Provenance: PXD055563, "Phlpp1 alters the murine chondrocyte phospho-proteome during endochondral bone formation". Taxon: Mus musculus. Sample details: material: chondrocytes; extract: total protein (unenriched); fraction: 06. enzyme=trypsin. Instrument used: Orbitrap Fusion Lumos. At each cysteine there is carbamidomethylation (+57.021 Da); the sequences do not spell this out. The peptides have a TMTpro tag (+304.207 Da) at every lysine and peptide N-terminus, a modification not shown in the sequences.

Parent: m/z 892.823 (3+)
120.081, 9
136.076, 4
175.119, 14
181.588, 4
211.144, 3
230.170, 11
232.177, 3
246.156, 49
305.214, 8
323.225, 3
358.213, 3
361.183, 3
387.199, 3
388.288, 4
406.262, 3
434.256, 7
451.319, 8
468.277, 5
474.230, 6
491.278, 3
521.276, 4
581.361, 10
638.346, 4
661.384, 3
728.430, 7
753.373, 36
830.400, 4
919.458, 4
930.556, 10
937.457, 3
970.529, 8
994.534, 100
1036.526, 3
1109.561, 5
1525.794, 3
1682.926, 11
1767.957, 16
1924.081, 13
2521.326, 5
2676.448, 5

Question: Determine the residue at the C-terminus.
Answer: It is arginine (R).

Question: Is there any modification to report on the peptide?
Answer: Modifications to report: none.

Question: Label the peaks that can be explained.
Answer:
y8: 994.534
y2: 246.156
b4: 753.373
y1: 175.119
y14: 1924.081
b10: 1682.926
int PSVVKD: 930.556
immonium F: 120.081
cleaved tag: 305.214
b1: 434.256
y9: 1109.561
prec: 2676.448
immonium Y: 136.076
int PLFY: 521.276
b3: 638.346
int PLF: 358.213
b6: 937.457
b7: 1036.526
a1: 406.262
y3: 361.183
b2: 491.278
int PL: 211.144

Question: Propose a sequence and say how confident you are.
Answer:
  EGFDPSVVKDPLFYLDAR (99%)

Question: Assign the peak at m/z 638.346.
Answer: m/z 638.346, ion b3, the first 3 residues (EGF), charge 1+.

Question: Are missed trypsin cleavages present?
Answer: missed=1; after K9.